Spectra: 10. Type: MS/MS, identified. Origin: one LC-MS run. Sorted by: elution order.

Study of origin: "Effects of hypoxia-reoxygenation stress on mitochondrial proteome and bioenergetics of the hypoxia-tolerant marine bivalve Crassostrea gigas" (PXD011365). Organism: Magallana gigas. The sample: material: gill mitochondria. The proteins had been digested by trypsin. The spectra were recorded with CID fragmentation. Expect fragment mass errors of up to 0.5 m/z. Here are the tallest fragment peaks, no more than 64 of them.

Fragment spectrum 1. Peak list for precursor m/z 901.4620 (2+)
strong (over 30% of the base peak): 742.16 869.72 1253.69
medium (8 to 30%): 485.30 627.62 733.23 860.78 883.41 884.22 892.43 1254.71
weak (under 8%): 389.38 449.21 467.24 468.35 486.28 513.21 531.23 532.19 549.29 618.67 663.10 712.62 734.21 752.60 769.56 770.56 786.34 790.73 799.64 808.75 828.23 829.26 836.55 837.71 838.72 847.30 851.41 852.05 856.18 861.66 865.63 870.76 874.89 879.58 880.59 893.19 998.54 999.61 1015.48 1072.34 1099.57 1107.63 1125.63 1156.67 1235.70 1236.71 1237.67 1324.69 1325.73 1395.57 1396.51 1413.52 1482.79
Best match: M(ox)GDGTAPGTTQGPLINKK, probability 0.99
Elemental formula: C75H128N22O27S
Ions assigned: y3 389.38, y7 769.56, y9 998.54, y12 1253.69, y12^2+ 627.62, y13 1324.69, y13^2+ 663.10, y15^2+ 742.16, y16^2+ 799.64, y17^2+ 828.23, b6 549.29, y4-NH3 485.30, y8-H2O 879.58, y12-H2O 1235.70, y15-H2O^2+ 733.23, b6-H2O 531.23, parent-H2O^2+ 892.43, y4-NH3 isotope 486.28, b6-H2O isotope 532.19, y7 isotope 770.56, y9 isotope 999.61, y12 isotope 1254.71, y13 isotope 1325.73

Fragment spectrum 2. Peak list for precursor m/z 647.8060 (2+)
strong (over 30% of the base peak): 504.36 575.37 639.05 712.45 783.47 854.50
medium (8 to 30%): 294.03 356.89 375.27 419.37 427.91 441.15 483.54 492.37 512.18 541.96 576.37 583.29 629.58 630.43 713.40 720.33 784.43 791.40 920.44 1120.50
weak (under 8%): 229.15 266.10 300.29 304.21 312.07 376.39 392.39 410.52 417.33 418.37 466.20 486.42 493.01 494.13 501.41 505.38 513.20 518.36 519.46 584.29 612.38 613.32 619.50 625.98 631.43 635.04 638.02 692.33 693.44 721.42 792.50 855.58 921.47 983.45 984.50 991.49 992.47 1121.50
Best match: (pyro)-QTVEAAHAEAER, probability 0.99
Elemental formula: C53H83N17O21
Ions assigned: y2 304.21, y3 375.27, y4 504.36, y5 575.37, y6 712.45, y6^2+ 356.89, y7 783.47, y7^2+ 392.39, y8 854.50, y8^2+ 427.91, y9 983.45, y9^2+ 492.37, y10^2+ 541.96, b3 312.07, b4 441.15, b5 512.18, b6 583.29, b7 720.33, b8 791.40, b9 920.44, b10 991.49, b11 1120.50, y9-H2O^2+ 483.54, b3-H2O 294.03, b5-H2O 494.13, a7 692.33, parent-H2O^2+ 639.05, y3 isotope 376.39, y4 isotope 505.38, b5 isotope 513.20, y5 isotope 576.37, b6 isotope 584.29, y6 isotope 713.40, b7 isotope 721.42, y7 isotope 784.43, b8 isotope 792.50, y8 isotope 855.58, b9 isotope 921.47, y9 isotope 984.50, b10 isotope 992.47, b11 isotope 1121.50

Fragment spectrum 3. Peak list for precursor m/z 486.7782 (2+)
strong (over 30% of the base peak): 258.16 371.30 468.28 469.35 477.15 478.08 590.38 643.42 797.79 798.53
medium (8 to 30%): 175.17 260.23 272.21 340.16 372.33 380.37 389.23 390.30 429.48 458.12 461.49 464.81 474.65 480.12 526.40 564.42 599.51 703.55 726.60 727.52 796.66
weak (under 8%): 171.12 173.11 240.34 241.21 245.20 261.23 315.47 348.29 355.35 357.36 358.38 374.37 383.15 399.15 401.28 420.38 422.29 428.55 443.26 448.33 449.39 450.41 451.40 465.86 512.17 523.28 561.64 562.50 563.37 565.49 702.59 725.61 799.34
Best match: LGVLEASQR, probability 0.99
Elemental formula: C41H73N13O14
Ions assigned: y1 175.17, y3 390.30, y5 590.38, y6 703.55, b2 171.12, b8 798.53, y4-H2O 443.26, a4 355.35, b8 isotope 799.34

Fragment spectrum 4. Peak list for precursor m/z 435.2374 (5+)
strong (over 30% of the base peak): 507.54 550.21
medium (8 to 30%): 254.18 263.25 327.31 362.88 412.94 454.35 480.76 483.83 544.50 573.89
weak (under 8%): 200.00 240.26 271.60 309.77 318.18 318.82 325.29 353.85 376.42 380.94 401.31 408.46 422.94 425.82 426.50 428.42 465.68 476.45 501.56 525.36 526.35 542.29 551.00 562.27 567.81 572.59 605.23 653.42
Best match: RPAEAQAYKVEQLAEGQRK, probability 0.99
Elemental formula: C93H154N30O30
Ions assigned: y12^3+ 483.83, y13^3+ 507.54, y14^3+ 550.21, y15^3+ 573.89, b2 254.18, b4 454.35, b5 525.36, b5^2+ 263.25, b6^2+ 327.31, b7^2+ 362.88, b5 isotope 526.35

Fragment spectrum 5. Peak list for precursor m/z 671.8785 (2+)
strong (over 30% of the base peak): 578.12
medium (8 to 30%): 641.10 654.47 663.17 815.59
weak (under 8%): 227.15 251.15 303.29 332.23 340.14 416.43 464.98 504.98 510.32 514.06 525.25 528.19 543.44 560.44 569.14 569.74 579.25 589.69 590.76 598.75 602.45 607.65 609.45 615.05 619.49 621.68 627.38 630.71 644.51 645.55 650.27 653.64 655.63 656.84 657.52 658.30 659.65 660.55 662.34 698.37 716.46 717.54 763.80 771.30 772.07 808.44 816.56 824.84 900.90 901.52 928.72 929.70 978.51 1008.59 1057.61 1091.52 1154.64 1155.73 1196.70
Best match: TSPEIVNWLRK, probability 0.99
Elemental formula: C61H99N17O17
Ions assigned: y4 602.45, y5 716.46, y6 815.59, y7 928.72, y9 1154.64, y9^2+ 578.12, b10 1196.70, parent-H2O^2+ 663.17, y5 isotope 717.54, y6 isotope 816.56, y7 isotope 929.70, y9 isotope 1155.73

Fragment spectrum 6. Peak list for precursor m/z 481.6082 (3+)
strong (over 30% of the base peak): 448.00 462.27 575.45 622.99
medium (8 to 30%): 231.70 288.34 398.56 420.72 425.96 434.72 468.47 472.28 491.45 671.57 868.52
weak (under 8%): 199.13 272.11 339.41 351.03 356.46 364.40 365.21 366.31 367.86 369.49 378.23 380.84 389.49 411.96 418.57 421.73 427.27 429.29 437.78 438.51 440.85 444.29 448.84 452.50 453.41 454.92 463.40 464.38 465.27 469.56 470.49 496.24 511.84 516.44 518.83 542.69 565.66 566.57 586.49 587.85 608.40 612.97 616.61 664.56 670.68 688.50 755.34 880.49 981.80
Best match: TPLKEWLLPSMK, probability 0.99
Elemental formula: C68H111N15O17S
Ions assigned: y4 462.27, y4^2+ 231.70, y5 575.45, y5^2+ 288.34, y6 688.50, y7^2+ 437.78, y10^2+ 622.99, y11^2+ 671.57, y11^3+ 448.00, b2 199.13, b6 755.34, b7 868.52, b7^2+ 434.72, b8^2+ 491.45, y4-H2O 444.29, b7-H2O^2+ 425.96, y4 isotope 463.40

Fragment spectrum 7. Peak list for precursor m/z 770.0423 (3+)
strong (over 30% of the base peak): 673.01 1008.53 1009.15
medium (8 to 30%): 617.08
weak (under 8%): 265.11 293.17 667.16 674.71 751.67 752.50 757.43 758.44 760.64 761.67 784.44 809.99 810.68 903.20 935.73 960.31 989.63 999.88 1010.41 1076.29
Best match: YEPNWASLDSRPLPAWYDK, probability 0.90
Elemental formula: C108H150N26O31
Ions assigned: y8 989.63, y10^2+ 617.08, y11^2+ 674.71, y14^2+ 809.99, y15^2+ 903.20, y17^2+ 1008.53, y17^3+ 673.01, b2 293.17, a2 265.11

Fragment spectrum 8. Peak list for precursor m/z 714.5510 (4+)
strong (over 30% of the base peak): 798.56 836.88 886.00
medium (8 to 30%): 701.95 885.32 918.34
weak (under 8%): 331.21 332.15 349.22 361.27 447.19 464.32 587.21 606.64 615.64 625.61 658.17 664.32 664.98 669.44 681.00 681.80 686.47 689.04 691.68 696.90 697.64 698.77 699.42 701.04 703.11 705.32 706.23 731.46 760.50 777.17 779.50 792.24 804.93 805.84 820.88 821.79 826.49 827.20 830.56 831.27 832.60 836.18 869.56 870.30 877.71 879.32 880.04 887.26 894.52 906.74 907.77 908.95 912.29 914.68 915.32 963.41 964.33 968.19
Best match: NSFDGGSWMDEERDQPHFPFDEGR, probability 0.99
Elemental formula: C123H167N35O43S
Ions assigned: y3 361.27, y22^3+ 885.32, b3 349.22, b16-NH3^2+ 918.34

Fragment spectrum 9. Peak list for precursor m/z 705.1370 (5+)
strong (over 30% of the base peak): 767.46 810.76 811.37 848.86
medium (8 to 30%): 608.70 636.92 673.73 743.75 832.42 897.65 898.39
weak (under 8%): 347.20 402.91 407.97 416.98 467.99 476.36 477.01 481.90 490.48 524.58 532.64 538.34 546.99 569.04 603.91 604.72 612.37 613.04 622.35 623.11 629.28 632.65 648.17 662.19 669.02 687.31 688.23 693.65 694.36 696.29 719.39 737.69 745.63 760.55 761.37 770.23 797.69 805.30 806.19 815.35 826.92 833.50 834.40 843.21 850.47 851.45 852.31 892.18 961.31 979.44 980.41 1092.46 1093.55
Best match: FAKEENLFLMADEVYQHNVYAEGSAFHSFK, probability 0.90
Elemental formula: C162H229N39O48S
Protein match: alanine transaminase (CGI_10016485, K1QAF3)
Residues: 258-287
Ions assigned: y11^2+ 622.35, y19^3+ 743.75, y20^3+ 767.46, y21^3+ 810.76, y22^3+ 848.86, y23^3+ 897.65, b4 476.36, b7 832.42, b8 979.44, b9 1092.46, b9^2+ 546.99, b10^2+ 612.37, b7 isotope 833.50, b8 isotope 980.41, b9 isotope 1093.55

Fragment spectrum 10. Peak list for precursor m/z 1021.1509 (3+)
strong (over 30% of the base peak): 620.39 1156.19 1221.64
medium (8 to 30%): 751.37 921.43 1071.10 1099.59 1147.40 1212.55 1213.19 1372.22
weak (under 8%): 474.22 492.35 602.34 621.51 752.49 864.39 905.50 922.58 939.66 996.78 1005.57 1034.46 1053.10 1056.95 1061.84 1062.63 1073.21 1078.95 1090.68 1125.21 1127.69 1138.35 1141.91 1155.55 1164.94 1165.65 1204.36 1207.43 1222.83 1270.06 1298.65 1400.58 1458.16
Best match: GVFHGIENFINEASYMSMIGLMPGFGDK, probability 0.90
Elemental formula: C138H205N33O40S3
Ions assigned: y6 620.39, y7 751.37, y8 864.39, y9 921.43, b19^2+ 1071.10, b20^2+ 1099.59, b21^2+ 1156.19, b22^2+ 1221.64, b23^2+ 1270.06, b25^2+ 1372.22, b27^2+ 1458.16, y6-H2O 602.34, b18-H2O^2+ 1005.57, b20-H2O^2+ 1090.68, b22-H2O^2+ 1212.55, y6 isotope 621.51, y7 isotope 752.49, y9 isotope 922.58